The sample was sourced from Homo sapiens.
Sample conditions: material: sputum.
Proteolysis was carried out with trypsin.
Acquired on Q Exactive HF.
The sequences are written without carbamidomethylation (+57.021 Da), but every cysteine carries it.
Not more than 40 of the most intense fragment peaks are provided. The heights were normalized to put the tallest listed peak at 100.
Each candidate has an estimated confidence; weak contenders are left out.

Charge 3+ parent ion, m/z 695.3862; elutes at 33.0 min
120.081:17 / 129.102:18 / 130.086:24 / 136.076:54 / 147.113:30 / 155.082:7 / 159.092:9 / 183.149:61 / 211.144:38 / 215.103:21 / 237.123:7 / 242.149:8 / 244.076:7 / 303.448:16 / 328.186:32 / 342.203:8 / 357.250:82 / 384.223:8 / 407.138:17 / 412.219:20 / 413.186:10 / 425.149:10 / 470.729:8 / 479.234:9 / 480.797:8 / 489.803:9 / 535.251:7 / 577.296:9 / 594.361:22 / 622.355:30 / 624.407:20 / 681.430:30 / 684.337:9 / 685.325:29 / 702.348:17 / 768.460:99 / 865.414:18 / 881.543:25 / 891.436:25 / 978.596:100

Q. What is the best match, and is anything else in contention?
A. VDLLCTYLQPLSGPGLPIK
How sure: 99%

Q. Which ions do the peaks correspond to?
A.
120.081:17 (n/a) / 129.102:18 (y1-H2O) / 130.086:24 (y1-NH3) / 136.076:54 (immonium Y) / 147.113:30 (y1) / 155.082:7 (GP internal) / 159.092:9 (n/a) / 183.149:61 (PL-CO internal) / 211.144:38 (PL internal) / 215.103:21 (b2) / 237.123:7 (n/a) / 242.149:8 (LQ internal) / 244.076:7 (n/a) / 303.448:16 (n/a) / 328.186:32 (b3) / 342.203:8 (DLL internal) / 357.250:82 (y3) / 384.223:8 (n/a) / 407.138:17 (CTY-H2O internal) / 412.219:20 (n/a) / 413.186:10 (n/a) / 425.149:10 (CTY internal) / 470.729:8 (n/a) / 479.234:9 (n/a) / 480.797:8 (y10-H2O++) / 489.803:9 (y10++) / 535.251:7 (n/a) / 577.296:9 (n/a) / 594.361:22 (n/a) / 622.355:30 (n/a) / 624.407:20 (y6) / 681.430:30 (y7) / 684.337:9 (b6-H2O) / 685.325:29 (n/a) / 702.348:17 (b6) / 768.460:99 (y8) / 865.414:18 (b7) / 881.543:25 (y9) / 891.436:25 (n/a) / 978.596:100 (y10)

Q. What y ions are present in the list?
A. y1, y3, y6, y7, y8, y9 and y10.

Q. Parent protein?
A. Mucin-16 (MUC16, Q8WXI7), residues 13992 to 14010.

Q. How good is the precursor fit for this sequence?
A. Computed m/z 695.3869, giving -0.9 ppm error.

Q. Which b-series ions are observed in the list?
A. b2, b3, b6 and b7.